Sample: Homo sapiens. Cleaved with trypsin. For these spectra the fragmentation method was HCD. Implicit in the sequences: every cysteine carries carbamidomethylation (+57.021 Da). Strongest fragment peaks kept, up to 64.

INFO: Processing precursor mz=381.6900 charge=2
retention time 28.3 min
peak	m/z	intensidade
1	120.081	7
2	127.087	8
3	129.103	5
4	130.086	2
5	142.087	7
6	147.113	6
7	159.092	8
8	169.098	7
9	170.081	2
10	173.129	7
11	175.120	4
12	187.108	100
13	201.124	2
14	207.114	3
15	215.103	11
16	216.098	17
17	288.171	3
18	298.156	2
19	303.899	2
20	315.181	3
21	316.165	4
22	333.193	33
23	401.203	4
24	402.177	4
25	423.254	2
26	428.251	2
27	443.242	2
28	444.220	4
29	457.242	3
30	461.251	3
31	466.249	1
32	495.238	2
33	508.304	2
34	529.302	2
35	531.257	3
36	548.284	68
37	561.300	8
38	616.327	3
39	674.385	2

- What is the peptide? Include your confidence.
  DVSQWK, highly likely

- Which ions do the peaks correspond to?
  [(187.108, "a2"), (548.284, "y4"), (333.193, "y2"), (216.098, "int. SQ"), (215.103, "b2"), (159.092, "imm. W"), (147.113, "y1"), (129.103, "y1-H2O"), (402.177, "int. SQW"), (316.165, "y2-NH3"), (444.220, "y3-NH3"), (315.181, "y2-H2O"), (531.257, "y4-NH3"), (461.251, "y3"), (130.086, "y1-NH3"), (443.242, "y3-H2O")]

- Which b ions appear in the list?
  b2.